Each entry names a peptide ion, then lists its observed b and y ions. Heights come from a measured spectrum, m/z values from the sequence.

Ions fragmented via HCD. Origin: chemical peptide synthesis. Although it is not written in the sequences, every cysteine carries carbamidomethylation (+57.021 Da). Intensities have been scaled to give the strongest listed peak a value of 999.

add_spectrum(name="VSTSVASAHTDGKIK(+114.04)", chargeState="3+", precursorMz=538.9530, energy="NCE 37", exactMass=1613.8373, ms2=[(261.156, 999, "y1"), (571.302, 619, "y10²⁺"), (775.431, 599, "y6"), (187.108, 559, "b2"), (912.490, 549, "y7"), (374.240, 529, "y2"), (559.356, 390, "y4"), (456.749, 340, "y7²⁺"), (1141.596, 330, "y10"), (674.383, 320, "y5"), (535.783, 270, "y9²⁺"), (620.836, 250, "y11²⁺"), (1070.559, 250, "y9"), (664.352, 240, "y12²⁺"), (714.876, 180, "y13²⁺"), (983.527, 180, "y8"), (758.392, 170, "y14²⁺"), (502.335, 130, "y3"), (288.155, 90, "b3"), (492.267, 70, "y8²⁺"), (131.081, 60, "y1²⁺"), (375.187, 40, "b4"), (677.852, 40, "b14²⁺"), (557.262, 30, "b12²⁺"), (941.469, 30, "b10")])

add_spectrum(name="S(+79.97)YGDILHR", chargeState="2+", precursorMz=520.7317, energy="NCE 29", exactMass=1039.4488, ms2=[(710.394, 999, "y6"), (653.373, 819, "y5"), (425.262, 609, "y3"), (538.346, 460, "y4"), (312.178, 370, "y2"), (175.119, 340, "y1"), (355.701, 230, "y6²⁺"), (437.233, 190, "y7²⁺"), (873.458, 180, "y7"), (327.190, 60, "y5²⁺"), (331.069, 50, "b2"), (503.117, 50, "b4"), (269.677, 30, "y4²⁺"), (388.090, 30, "b3"), (866.344, 20, "b7")])

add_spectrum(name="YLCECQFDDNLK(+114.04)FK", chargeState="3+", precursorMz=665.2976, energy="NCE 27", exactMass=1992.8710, ms2=[(859.369, 999, "y12²⁺"), (993.500, 939, "y7"), (294.181, 699, "y2"), (536.319, 699, "y3"), (147.113, 639, "y1"), (1140.568, 619, "y8"), (878.473, 509, "y6"), (854.317, 440, "b6"), (277.155, 370, "b2"), (763.446, 360, "y5"), (850.856, 340, "b12²⁺"), (437.185, 280, "b3"), (649.403, 280, "y4"), (566.228, 270, "b4"), (714.832, 240, "y10²⁺"), (915.911, 210, "y13²⁺")])